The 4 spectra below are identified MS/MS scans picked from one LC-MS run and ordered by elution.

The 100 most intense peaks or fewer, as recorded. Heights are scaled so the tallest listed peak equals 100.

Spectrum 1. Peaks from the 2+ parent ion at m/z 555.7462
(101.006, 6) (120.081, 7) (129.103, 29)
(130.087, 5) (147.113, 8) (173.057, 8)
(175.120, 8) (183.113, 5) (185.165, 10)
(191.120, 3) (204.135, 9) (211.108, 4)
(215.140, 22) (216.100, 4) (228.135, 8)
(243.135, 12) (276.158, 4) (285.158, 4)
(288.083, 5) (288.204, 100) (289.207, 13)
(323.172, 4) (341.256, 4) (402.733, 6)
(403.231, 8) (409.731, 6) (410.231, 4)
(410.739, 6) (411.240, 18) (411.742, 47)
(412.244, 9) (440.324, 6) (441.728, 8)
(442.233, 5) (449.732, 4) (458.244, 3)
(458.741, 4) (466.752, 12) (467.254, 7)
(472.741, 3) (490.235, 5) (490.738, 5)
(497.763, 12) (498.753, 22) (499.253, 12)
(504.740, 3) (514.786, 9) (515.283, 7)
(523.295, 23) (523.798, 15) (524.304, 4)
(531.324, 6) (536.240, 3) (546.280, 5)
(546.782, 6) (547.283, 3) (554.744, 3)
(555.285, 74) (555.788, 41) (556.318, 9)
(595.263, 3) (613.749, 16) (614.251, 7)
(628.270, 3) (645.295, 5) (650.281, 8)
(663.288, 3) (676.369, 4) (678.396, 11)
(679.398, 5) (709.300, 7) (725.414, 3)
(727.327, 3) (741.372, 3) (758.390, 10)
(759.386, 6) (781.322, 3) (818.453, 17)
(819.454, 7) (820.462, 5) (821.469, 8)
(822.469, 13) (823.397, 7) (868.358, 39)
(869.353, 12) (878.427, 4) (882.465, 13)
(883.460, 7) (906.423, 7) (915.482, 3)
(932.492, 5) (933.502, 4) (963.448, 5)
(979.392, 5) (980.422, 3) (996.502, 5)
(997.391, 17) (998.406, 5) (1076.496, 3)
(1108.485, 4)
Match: IESMNMEEK - 0.99
Modifications: none
Theoretical neutral mass: 1109.4733 Da
Share of listed intensity explained: 15%
Observed mass: 1109.478 Da
Labelled peaks: 147.113: y1; 276.158: y2; 536.240: y4; 650.281: y5; 781.322: y6; 868.358: y7; 997.391: y8; 243.135: b2; 129.103: y1-H2O; 130.087: y1-NH3; 979.392: y8-H2O; 215.140: a2

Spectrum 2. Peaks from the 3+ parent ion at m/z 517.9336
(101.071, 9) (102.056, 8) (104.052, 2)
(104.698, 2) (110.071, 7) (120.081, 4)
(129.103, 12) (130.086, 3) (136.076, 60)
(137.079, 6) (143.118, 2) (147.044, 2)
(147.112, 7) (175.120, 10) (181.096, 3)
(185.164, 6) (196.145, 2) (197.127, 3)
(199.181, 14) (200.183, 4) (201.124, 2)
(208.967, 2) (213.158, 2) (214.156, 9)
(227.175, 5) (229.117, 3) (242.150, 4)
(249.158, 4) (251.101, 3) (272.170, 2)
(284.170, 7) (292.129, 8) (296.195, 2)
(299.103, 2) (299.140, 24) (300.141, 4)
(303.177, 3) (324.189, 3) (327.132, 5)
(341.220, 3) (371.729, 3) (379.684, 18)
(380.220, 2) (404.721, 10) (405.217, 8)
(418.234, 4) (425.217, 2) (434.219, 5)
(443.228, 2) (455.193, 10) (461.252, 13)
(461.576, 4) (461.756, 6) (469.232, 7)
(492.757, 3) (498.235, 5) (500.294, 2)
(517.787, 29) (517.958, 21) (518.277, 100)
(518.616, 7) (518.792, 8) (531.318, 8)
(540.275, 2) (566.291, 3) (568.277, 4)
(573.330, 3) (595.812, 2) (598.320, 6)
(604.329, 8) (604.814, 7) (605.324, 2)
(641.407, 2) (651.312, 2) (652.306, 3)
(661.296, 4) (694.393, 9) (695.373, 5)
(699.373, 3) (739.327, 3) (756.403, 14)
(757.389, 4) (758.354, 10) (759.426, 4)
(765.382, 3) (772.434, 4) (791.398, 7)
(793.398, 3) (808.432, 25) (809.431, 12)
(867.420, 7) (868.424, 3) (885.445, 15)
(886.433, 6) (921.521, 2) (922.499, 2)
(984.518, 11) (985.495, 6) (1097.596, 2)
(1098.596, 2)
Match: YYQIVEGTSNIHK - 0.99
Modifications: none
Theoretical neutral mass: 1550.7729 Da
Share of listed intensity explained: 34%
Observed mass: 1550.779 Da
Labelled peaks: 147.112: y1; 284.170: y2; 598.320: y5; 699.373: y6; 756.403: y7; 885.445: y8; 443.228: y8(2+); 984.518: y9; 492.757: y9(2+); 1097.596: y10; 327.132: b2; 455.193: b3; 568.277: b4; 129.103: y1-H2O; 130.086: y1-NH3; 867.420: y8-H2O; 434.219: y8-H2O(2+); 604.329: y11-H2O(2+); 604.814: y11-NH3(2+); 299.140: a2; 341.220: int(QIV); 101.071: immonium Q; 102.056: immonium E; 110.071: immonium H; 136.076: immonium Y; 137.079: immonium Y iso1; 300.141: a2 iso1; 868.424: y8-H2O iso1; 1098.596: y10 iso1

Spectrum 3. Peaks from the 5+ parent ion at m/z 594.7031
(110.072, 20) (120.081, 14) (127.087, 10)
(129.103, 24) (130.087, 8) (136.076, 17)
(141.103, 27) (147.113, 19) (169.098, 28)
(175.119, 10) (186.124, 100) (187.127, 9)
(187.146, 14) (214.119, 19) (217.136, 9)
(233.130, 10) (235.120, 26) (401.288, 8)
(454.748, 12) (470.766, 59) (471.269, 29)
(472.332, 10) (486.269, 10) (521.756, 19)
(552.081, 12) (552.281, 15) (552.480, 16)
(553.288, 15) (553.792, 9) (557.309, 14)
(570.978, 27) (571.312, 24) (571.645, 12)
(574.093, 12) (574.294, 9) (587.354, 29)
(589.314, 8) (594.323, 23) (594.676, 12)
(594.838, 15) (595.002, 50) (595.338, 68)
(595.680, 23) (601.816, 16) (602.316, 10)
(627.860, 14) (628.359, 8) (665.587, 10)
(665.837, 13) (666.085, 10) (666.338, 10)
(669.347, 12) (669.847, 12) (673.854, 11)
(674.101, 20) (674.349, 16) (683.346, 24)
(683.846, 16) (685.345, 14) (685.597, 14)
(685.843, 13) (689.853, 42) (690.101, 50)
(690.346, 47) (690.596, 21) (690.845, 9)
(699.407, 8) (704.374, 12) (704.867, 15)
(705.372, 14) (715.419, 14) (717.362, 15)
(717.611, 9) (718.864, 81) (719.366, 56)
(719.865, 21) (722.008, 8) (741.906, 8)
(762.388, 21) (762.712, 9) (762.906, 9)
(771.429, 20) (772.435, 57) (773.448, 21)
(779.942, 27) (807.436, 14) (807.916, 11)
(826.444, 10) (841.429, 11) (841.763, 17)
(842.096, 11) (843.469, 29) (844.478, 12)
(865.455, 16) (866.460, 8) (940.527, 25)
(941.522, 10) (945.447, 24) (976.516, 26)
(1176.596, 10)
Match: NVPHTGHEWLM(+15.99)KGAWLSTHGELPVEK - 0.90
Modifications: oxidation on M11
Theoretical neutral mass: 2968.4654 Da
Share of listed intensity explained: 20%
Source protein: sulfate adenylyltransferase (SAMN02745219_03055, A0A1M6L4S9)
Observed mass: 2968.479 Da
Labelled peaks: 147.113: y1; 771.429: y7; 454.748: y8(2+); 762.388: y14(2+); 826.444: y15(2+); 841.429: y22(3+); 552.081: y24(5+); 214.119: b2; 129.103: y1-H2O; 130.087: y1-NH3; 689.853: y12-NH3(2+); 186.124: a2; 110.072: immonium H; 187.127: a2 iso1; 552.281: y24(5+) iso1; 552.480: y24(5+) iso2; 841.763: y22(3+) iso1; 842.096: y22(3+) iso2

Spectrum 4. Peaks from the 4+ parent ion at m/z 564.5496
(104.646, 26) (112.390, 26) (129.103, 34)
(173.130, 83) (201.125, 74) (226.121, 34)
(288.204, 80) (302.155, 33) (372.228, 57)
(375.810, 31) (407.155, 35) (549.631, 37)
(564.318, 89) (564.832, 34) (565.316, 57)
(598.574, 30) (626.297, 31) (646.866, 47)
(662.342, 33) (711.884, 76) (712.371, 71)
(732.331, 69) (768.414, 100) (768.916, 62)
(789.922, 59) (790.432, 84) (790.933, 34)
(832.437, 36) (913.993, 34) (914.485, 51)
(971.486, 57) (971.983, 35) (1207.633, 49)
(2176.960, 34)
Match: LSLDYQIVDAYKEASRDLR - 0.90
Modifications: none
Theoretical neutral mass: 2254.1594 Da
Share of listed intensity explained: 44%
Source protein: Methyl-accepting chemotaxis protein (SAMN02745219_01764, A0A1M6GK84)
Observed mass: 2254.169 Da
Labelled peaks: 288.204: y2; 662.342: y11(2+); 711.884: y12(2+); 768.414: y13(2+); 832.437: y14(2+); 913.993: y15(2+); 971.486: y16(2+); 201.125: b2; 914.485: b8-H2O; 173.130: a2; 407.155: int(DYQ); 768.916: y13(2+) iso1; 971.983: y16(2+) iso1

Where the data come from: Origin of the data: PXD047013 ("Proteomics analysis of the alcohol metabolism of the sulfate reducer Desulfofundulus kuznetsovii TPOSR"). Species of origin: Desulfofundulus sp. TPOSR. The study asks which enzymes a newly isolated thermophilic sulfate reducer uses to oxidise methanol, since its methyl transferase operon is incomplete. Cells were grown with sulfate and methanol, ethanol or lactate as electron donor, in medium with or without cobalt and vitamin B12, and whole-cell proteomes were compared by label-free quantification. Conditions of this sample: strain: TPOSR (DSM 110707); genome: GCF_011393055.1; material: cells; treatment: lactate (20 mM) as electron donor; time: mid-exponential phase. Cleaved with trypsin. Precursors were fragmented using HCD; instrument: Orbitrap Exploris 480.